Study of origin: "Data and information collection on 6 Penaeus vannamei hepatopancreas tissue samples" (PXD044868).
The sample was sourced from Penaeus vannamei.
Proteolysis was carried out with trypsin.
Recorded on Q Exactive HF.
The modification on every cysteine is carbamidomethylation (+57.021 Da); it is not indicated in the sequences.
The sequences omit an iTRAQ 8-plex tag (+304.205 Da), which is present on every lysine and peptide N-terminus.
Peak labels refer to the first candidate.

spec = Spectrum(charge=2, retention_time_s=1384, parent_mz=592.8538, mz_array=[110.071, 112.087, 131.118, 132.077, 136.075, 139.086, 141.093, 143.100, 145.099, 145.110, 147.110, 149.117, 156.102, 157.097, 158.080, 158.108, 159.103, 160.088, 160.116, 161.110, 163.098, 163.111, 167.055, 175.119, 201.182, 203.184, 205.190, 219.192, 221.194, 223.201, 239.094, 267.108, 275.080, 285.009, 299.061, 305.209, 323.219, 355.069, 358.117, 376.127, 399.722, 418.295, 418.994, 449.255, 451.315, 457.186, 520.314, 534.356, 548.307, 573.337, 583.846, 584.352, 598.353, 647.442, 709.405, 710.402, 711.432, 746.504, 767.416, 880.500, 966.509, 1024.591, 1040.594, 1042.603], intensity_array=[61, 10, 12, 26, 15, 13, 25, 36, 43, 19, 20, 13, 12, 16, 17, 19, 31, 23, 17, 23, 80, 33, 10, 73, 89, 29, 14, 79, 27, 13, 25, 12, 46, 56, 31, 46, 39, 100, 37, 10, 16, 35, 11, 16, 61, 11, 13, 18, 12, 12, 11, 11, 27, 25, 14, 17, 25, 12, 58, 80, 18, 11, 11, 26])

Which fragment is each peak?
110.071: immonium H | 112.087: immonium R-17 | 175.119: y1 | 399.722: b5^2 | 418.295: b1 | 449.255: b6^2 | 573.337: y5 | 583.846: precursor-18^2 | 584.352: precursor-17^2 | 710.402: y6 | 767.416: y7

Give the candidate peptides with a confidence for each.
#1 IGHGEVIR, probability 99%

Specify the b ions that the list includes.
b1, b5 and b6.

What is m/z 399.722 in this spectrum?
The peak at m/z 399.722 belongs to b5^2, i.e. the first 5 residues (IGHGE), charge 2+.

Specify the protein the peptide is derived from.
peptidylprolyl isomerase (C7M84_024016, A0A3R7MHN6), residues 27 to 34.